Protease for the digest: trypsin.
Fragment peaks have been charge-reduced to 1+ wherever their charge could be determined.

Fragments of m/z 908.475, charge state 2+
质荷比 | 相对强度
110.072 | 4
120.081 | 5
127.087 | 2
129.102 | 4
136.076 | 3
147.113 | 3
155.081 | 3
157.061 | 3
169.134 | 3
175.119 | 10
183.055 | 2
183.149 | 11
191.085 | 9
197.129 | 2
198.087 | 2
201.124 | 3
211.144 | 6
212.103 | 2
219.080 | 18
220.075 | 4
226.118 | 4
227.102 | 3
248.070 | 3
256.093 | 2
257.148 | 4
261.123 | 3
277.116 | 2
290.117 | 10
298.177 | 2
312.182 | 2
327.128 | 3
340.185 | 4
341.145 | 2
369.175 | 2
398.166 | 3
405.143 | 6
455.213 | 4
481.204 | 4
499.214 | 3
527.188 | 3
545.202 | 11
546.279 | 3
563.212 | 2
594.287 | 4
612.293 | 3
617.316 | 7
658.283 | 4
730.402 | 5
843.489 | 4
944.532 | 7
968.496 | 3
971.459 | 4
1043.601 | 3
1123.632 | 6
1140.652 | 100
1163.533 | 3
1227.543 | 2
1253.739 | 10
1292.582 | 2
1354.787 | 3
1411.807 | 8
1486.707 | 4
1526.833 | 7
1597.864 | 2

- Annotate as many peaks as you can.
  * 1140.652 = y10
* 219.080 = b2
* 545.202 = b6-H2O
* 183.149 = int. IP-CO
* 175.119 = y1
* 290.117 = b3
* 1253.739 = y11
* 191.085 = a2
* 1411.807 = y13
* 944.532 = y8
* 1526.833 = y14
* 617.316 = y5
* 405.143 = b4
* 211.144 = int. IP
* 1123.632 = y10-NH3
* 120.081 = imm. F
* 730.402 = y6
* 226.118 = b3-CH4SO
* 110.072 = imm. H
* 658.283 = b7-H2O
* 843.489 = y7
* 155.081 = b2-CH4SO
* 546.279 = y4
* 201.124 = int. VT
* 398.166 = b5-CH4SO
* 1043.601 = y9
* 499.214 = b6-CH4SO
* 1354.787 = y12
* 169.134 = int. PV-CO
* 197.129 = int. PV
* 298.177 = int. PVT
* 341.145 = b4-CH4SO
* 563.212 = b6
* 1597.864 = y15

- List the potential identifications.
  * M(ox)AADGTIPVTLIASFHR (0.99)

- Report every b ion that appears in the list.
  b2, b3, b4 and b6.